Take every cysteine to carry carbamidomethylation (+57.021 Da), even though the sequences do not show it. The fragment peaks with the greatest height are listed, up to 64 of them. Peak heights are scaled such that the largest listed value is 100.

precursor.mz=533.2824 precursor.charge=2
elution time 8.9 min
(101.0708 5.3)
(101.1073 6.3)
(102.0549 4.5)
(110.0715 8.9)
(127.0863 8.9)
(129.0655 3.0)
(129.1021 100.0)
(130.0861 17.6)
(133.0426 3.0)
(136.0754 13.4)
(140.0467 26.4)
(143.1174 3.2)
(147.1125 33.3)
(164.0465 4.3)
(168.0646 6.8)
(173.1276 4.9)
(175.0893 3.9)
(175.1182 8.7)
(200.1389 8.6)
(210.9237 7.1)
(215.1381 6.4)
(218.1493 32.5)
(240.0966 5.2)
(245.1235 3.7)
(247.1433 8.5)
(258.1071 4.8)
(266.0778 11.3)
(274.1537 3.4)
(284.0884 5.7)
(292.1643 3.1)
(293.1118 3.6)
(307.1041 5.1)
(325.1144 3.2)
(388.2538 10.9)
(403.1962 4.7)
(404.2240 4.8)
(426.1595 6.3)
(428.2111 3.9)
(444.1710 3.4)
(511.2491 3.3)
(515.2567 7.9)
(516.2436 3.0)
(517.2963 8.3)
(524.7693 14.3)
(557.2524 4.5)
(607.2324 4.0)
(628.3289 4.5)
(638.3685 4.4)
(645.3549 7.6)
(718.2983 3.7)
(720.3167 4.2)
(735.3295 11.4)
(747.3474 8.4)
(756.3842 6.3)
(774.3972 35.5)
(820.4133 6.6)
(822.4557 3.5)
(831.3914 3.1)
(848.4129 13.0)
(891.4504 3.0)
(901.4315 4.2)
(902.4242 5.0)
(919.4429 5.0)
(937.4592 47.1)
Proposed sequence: KYEQEGIAK
ID confidence: confident, 99%
Chemical formula: C47H76N12O16
Monoisotopic mass: 1064.5502 Da
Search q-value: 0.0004
Observed mass: 1064.550 Da
Annotated peaks: 147.1125 (y1), 218.1493 (y2), 388.2538 (y4), 517.2963 (y5), 645.3549 (y6), 774.3972 (y7), 937.4592 (y8), 292.1643 (b2), 735.3295 (b6), 848.4129 (b7), 919.4429 (b8), 129.1021 (y1-H2O), 130.0861 (y1-NH3), 200.1389 (y2-H2O), 628.3289 (y6-NH3), 756.3842 (y7-H2O), 274.1537 (b2-H2O), 403.1962 (b3-H2O), 718.2983 (b6-NH3), 831.3914 (b7-NH3), 901.4315 (b8-H2O), 902.4242 (b8-NH3), 101.1073 (a1), 820.4133 (a7), 891.4504 (a8), 524.7693 (parent-NH3^2), 240.0966 (internal-EQ-H2O), 258.1071 (internal-EQ), 293.1118 (internal-YE), 428.2111 (internal-QEGI), 444.1710 (internal-EQEG), 101.0708 (imm. Q), 102.0549 (imm. E), 136.0754 (imm. Y)

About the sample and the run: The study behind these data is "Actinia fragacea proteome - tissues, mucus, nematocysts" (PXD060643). The analysed material came from Actinia fragacea. Sample conditions: extract: SDT buffer protein extract, trypsin digest. Digestion enzyme: trypsin. Spectrometer: Q Exactive HF.